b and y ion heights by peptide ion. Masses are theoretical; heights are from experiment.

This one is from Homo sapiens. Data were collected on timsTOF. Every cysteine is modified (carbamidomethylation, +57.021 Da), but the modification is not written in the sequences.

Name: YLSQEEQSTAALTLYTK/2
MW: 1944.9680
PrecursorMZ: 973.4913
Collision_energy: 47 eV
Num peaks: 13
248.160 514 y2
411.224 682 y3
524.308 583 y4
621.288 999 b5
625.356 376 y5
738.440 465 y6
809.477 475 y7
878.389 287 b7
880.514 336 y8
1068.594 534 y10
1137.506 119 b10
1196.652 682 y11
1208.543 89 b11

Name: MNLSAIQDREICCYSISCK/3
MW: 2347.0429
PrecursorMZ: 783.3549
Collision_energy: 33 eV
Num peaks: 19
359.175 999 b3
394.175 551 y3
446.207 168 b4
507.260 411 y4
517.244 784 b5
579.782 570 b10 2+
594.292 327 y5
630.328 439 b6
636.324 681 b11 2+
758.387 672 b7
859.868 840 y13 2+
916.410 681 y14 2+
917.386 728 y7
951.929 439 y15 2+
995.445 523 y16 2+
1021.461 336 b17 2+
1051.987 663 y17 2+
1109.008 850 y18 2+
1158.557 261 b10

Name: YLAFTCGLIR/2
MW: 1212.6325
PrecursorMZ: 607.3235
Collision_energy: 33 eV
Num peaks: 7
277.155 513 b2
348.192 330 b3
618.339 221 y5
719.387 475 y6
866.455 356 y7
937.492 999 y8
1050.576 324 y9

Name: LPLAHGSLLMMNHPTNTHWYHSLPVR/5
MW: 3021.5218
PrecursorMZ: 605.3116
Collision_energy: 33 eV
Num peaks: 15
371.240 705 y3
529.283 676 y8 2+
532.324 88 b5
571.356 891 y5
597.812 735 y9 2+
676.378 304 b7
705.357 685 y11 2+
708.415 999 y6
755.881 392 y12 2+
789.462 666 b8
804.408 450 y13 2+
871.478 696 y7
1057.558 431 y8
1246.110 735 y21 2+
1409.707 421 y11

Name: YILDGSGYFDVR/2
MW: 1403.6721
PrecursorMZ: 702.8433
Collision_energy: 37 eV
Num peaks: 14
274.187 464 y2
277.155 505 b2
389.214 262 y3
390.239 291 b3
505.266 458 b4
536.283 309 y4
699.346 428 y5
756.367 113 y6
843.400 54 y7
900.421 250 y8
1015.448 904 y9
1016.472 999 b9
1128.532 500 y10
1241.616 262 y11

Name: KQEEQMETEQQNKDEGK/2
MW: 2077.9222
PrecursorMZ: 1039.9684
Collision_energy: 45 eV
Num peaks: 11
333.177 629 y3
448.204 362 y4
515.246 999 b4
576.299 700 y5
774.345 653 b6
818.400 590 y7
903.388 511 b7
946.459 417 y8
1133.478 393 b9
1176.549 425 y10
1503.638 566 b12